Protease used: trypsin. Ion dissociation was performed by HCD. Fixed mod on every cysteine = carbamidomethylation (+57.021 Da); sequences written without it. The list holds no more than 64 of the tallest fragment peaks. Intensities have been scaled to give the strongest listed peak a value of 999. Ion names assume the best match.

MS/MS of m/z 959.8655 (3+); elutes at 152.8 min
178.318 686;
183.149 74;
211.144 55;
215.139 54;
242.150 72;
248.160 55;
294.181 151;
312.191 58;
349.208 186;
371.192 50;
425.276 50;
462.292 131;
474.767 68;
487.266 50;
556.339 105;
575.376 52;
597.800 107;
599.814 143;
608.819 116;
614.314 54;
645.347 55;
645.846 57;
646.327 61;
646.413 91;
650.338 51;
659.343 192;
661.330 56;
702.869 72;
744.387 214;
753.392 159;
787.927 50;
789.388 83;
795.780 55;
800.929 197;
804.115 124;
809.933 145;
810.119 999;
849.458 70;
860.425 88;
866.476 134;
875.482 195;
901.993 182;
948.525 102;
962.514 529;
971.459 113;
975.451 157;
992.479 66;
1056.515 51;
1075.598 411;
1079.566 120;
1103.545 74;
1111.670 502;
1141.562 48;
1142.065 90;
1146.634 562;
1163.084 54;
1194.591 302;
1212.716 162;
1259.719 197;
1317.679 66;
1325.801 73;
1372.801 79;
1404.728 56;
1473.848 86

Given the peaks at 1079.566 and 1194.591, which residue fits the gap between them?
Observed 115.025, residue mass 115.027, matched to aspartate (D).

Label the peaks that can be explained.
  248.160 y2 +TK
  349.208 y3 +T
  462.292 y4 +L
  575.376 y5 +L
  646.413 y6 +A
  875.482 y8 +ND
  962.514 y9 +S
  1075.598 y10 +I
  1146.634 y11 +A
  1259.719 y12 +L
  1372.801 y13 +L
  1473.848 y14 +T
  849.458 b7
  948.525 b8 +V
  474.767 b8++
  1079.566 b9 +M
  1194.591 b10 +D
  597.800 b10++
  646.327 b11++ +P
  1404.728 b12 +I
  702.869 b12++
  753.392 b13++ +T
  809.933 b14++ +L
  866.476 b15++ +L
  901.993 b16++ +A
  211.144 b2-NH3
  744.387 b13-H2O++
  800.929 b14-H2O++
  215.139 internal IT
  242.150 internal LQ
  294.181 internal PIT-H2O
  312.191 internal PIT
  371.192 internal ELQ
  425.276 internal PITL

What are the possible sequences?
KVHNELQVMDPITLLAISNDALLTTK (0.99)

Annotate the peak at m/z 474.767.
Assignment for m/z 474.767: b8++, i.e. the first 8 residues (KVHNELQV), charge 2+.

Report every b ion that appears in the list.
b7, b8, b9, b10, b11, b12, b13, b14, b15 and b16.

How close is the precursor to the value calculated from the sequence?
The theoretical m/z is 959.8633, which gives an error of +2.3 ppm.